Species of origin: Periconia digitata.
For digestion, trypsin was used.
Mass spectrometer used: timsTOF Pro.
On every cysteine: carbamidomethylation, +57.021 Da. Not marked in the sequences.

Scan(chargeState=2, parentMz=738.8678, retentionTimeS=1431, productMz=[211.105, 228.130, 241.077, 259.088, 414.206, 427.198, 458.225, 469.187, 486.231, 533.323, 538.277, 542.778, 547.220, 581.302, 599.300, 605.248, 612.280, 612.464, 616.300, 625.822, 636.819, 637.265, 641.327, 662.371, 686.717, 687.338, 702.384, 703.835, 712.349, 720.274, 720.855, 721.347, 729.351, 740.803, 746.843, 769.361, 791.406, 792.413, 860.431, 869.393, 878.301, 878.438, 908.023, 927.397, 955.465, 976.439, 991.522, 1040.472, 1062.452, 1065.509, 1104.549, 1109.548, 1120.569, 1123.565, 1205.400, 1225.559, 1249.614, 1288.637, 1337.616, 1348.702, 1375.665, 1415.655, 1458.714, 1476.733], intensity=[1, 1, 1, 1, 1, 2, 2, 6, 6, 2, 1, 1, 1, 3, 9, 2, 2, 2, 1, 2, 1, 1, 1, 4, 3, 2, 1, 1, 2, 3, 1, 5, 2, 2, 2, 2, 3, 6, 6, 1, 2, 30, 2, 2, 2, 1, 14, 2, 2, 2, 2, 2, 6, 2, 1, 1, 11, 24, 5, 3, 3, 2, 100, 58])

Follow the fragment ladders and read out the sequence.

Neutral precursor mass: 1475.721 Da, from m/z 738.8678 at charge 2+.

With water plus a proton (19.018) as the starting point, the y ladder from the C-terminus reads:
y 533.323: +514.305 = an unassigned stretch
y 662.371: +129.048 = E
y 791.406: +129.035 = E
y 878.438: +87.032 = S
y 991.522: +113.084 = L/I
y 1120.569: +129.047 = E
y 1249.614: +129.045 = E
y 1348.702: +99.088 = V
MH+ minus the last y ion: 128.03 = Q

b series from the N-terminal end, starting value H+ (1.007):
b2 228.130: +227.123 = a gap that fits A + R, or L/I + N, or Q + V (order open)
b 599.300: +371.170 = an unassigned stretch

Reading, N- to C-terminus: QVEELSEE[gap 514.305] (unresolved stretches are given as masses). I and L are not distinguished.

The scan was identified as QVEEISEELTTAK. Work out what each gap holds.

514.305 Da is LTTAK, whose residues add up to 514.311.
Calculated mass 1475.736 Da; observed 1475.721 Da.

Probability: 99%
Ions assigned: b2-17 at 211.105; b2 at 228.130; b4-17 at 469.187; y5 at 533.323; b5-18 at 581.302; b5 at 599.300; y11-18(2+) at 616.300; y6 at 662.371; y7 at 791.406; y8-18 at 860.431; y8 at 878.438; b8-17 at 927.397; y9 at 991.522; b9-17 at 1040.472; y10 at 1120.569; y11 at 1249.614; y12 at 1348.702; precursor at 1476.733